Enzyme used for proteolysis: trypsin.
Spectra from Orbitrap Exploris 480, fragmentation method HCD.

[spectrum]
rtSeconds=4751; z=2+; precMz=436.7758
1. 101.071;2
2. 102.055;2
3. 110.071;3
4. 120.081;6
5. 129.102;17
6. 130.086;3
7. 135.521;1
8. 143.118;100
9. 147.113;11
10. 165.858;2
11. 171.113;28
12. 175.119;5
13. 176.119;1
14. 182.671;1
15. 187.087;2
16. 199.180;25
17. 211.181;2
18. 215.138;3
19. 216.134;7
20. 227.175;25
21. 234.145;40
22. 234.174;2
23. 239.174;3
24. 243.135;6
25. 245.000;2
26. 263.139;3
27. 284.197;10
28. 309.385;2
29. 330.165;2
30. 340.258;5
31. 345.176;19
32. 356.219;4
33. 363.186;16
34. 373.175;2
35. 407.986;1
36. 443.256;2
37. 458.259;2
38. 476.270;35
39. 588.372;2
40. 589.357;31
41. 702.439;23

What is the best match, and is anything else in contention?
GLLLLQ[Deamidated]SK
Est. probability: 0.99

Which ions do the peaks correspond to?
129.102 [y(1)-H2O], 130.086 [y(1)-NH3], 143.118 [a(2)], 147.113 [y(1)], 171.113 [b(2)], 199.180 [internal LL-CO], 215.138 [internal LQ[Deamidated]-CO], 216.134 [y(2)-H2O], 227.175 [internal LL], 234.145 [y(2)], 243.135 [internal LQ[Deamidated]], 284.197 [b(3)], 330.165 [internal LQ[Deamidated]S], 340.258 [internal LLL], 345.176 [y(3)-H2O], 356.219 [internal LLQ[Deamidated]], 363.186 [y(3)], 458.259 [y(4)-H2O], 476.270 [y(4)], 589.357 [y(5)], 702.439 [y(6)]

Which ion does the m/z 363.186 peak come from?
That's y(3) at m/z 363.186, in other words the last 3 residues (QSK), charge 1+.

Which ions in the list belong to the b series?
b2 and b3.

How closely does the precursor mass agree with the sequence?
Theoretical m/z = 436.7762, thus error = -0.9 ppm.

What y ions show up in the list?
y1, y2, y3, y4, y5 and y6.